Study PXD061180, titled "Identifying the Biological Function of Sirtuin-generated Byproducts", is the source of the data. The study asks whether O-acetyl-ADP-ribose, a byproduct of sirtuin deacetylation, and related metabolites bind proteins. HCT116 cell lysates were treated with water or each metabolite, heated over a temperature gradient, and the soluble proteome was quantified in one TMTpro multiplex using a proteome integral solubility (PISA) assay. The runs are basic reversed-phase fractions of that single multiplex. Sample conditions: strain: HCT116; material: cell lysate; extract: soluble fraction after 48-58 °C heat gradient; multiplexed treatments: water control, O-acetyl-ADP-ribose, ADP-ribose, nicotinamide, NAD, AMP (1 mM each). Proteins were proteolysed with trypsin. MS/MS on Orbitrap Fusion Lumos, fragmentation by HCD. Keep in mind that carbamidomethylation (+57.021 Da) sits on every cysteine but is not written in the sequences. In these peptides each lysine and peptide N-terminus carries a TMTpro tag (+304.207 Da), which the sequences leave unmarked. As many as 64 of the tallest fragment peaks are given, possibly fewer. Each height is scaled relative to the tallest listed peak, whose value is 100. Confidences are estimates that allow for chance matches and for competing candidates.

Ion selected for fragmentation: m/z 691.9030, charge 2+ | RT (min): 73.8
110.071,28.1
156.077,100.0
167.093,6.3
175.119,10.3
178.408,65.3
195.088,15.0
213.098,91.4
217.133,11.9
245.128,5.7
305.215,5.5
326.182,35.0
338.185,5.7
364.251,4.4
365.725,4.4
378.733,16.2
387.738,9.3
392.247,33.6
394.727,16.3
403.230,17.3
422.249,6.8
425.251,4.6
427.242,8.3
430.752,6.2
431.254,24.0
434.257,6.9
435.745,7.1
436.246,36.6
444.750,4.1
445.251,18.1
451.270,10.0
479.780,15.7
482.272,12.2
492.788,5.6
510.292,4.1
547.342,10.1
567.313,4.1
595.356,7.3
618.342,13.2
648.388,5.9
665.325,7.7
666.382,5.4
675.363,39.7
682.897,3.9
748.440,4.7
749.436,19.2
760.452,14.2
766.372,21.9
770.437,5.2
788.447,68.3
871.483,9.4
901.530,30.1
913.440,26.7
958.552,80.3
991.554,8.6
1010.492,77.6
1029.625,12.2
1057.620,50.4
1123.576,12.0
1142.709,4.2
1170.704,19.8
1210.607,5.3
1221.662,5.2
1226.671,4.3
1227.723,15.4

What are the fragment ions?
mz,ion
110.071,imm(H)
156.077,y1
195.088,y2-H2O
213.098,y2
305.215,cleaved tag
326.182,y3
364.251,a1
392.247,b1
425.251,y4
482.272,y5
510.292,internal PEGLL
567.313,internal PEGLLG
595.356,y6
618.342,b3
675.363,b4
682.897,precursor-H2O++
760.452,a5
770.437,b5-H2O
788.447,b5
901.530,b6
958.552,b7
991.554,y10
1029.625,a8
1057.620,b8
1142.709,a9
1170.704,b9
1227.723,b10

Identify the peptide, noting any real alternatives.
SPEGLLGVLGH
Conf.: 99%
Alternatives: none close

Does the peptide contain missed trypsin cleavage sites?
No site was missed.

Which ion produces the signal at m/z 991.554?
You are looking at y10 at m/z 991.554, which corresponds to the last 10 residues (PEGLLGVLGH), charge 1+.